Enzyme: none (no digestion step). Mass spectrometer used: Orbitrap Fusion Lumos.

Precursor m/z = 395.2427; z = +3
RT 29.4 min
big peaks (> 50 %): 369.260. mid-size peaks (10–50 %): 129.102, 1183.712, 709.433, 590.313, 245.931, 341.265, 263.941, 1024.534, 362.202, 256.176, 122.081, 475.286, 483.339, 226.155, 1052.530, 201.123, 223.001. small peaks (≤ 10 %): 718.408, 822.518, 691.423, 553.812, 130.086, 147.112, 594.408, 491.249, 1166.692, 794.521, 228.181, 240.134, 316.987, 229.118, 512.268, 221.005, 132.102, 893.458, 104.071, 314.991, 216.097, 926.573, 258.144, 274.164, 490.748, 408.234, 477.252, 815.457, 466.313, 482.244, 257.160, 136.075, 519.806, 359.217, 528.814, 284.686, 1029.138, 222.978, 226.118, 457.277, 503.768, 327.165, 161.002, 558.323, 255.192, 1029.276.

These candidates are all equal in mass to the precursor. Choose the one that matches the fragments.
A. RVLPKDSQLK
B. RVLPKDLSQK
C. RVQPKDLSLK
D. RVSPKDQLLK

B - RVLPKDLSQK. A count of matched b and y ions gives 11 for A, 13 for B, 2 for C and 3 for D.

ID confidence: very high
Fragment annotation: 147.11 -> y1; 362.20 -> y3; 475.29 -> y4; 590.31 -> y5; 718.41 -> y6; 815.46 -> y7; 408.23 -> y7++; 256.18 -> b2; 369.26 -> b3; 466.31 -> b4; 594.41 -> b5; 709.43 -> b6; 822.52 -> b7; 129.10 -> y1-H2O; 130.09 -> y1-NH3; 257.16 -> y2-H2O; 258.14 -> y2-NH3; 457.28 -> y4-H2O; 691.42 -> b6-H2O; 228.18 -> a2; 341.27 -> a3; 794.52 -> a7; 1183.71 -> p; 201.12 -> int LS; 216.10 -> int SQ; 226.16 -> int PK; 229.12 -> int DL